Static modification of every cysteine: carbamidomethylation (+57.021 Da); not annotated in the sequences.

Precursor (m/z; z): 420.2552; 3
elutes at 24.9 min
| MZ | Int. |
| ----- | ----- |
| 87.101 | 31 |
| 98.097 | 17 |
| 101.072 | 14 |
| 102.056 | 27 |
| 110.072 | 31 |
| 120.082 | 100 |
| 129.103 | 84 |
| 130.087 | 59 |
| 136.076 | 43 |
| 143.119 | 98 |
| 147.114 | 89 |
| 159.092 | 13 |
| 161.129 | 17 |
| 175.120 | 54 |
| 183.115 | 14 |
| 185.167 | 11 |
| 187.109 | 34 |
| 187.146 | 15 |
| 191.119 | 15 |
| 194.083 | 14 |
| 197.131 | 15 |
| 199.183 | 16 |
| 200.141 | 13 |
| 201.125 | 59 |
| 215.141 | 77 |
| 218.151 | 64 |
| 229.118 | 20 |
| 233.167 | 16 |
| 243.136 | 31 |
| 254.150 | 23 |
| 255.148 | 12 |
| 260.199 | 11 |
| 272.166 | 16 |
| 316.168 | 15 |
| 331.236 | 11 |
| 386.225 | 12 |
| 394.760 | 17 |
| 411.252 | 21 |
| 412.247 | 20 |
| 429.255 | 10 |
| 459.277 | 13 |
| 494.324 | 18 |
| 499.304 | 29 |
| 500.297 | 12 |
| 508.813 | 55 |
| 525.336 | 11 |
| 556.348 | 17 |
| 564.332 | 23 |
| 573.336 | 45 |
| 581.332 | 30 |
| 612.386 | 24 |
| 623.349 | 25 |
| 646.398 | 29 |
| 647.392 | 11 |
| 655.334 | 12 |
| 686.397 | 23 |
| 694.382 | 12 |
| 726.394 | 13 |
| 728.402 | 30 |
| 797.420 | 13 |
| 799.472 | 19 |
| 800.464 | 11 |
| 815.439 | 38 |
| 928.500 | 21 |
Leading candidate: IEVEK(me)PFAIAK
Reliability: moderate, 80%
Runners-up: IEVE(me)KPFAIAK [very low, 10%]
Precursor neutral mass: 1257.744 Da
Ions assigned under the best match: 147.114 = y1 +K, 218.151 = y2 +A, 331.236 = y3 +I, 646.398 = y6 +PFA, 394.760 = y7++ +K(me), 459.277 = y8++ +E, 508.813 = y9++ +V, 573.336 = y10++ +E, 243.136 = b2 +IE, 129.103 = y1-H2O, 130.087 = y1-NH3, 200.141 = y2-H2O, 201.125 = y2-NH3, 500.297 = y9-NH3++, 564.332 = y10-H2O++, 215.141 = a2, 316.168 = internal-PFA, 429.255 = internal-PFAI, 102.056 = imm E, 120.082 = imm F

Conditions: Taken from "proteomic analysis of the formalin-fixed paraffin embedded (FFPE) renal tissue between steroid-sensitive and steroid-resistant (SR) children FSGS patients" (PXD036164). The biological material was derived from Homo sapiens. FFPE sections deparaffinized (xylene, ethanol series), lysed/reduced/alkylated at 99°C, trypsin digested, C18 desalted; EASY-nLC 1200 C18 75 min gradient on Q Exactive HF-X, DDA, HCD. The sample: material: kidney biopsy, formalin-fixed paraffin-embedded; clinical group: focal segmental glomerulosclerosis (children). Protein digestion was performed with trypsin. The fragments were produced by HCD.